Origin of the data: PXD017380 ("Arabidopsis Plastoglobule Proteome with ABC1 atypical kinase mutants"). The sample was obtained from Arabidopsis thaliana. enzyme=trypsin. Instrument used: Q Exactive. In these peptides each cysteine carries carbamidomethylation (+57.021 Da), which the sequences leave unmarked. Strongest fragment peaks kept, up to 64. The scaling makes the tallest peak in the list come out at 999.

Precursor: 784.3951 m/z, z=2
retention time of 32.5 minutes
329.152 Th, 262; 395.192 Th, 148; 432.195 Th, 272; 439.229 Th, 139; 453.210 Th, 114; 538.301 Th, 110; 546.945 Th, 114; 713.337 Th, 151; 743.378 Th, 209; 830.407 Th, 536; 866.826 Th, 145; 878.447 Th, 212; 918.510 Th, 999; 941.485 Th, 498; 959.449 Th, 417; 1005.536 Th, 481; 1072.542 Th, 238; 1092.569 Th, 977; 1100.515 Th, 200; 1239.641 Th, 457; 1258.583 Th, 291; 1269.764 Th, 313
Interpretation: EAQFSSPNLNVAYK (confidence 0.90)
Modifications: none
Bonds covered: 5 of 13
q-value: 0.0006
Peak labels: 329.152 b3, 439.229 internal PNLN, 538.301 internal PNLNV, 918.510 y8, 1005.536 y9, 1092.569 y10, 1239.641 y11, 1258.583 b12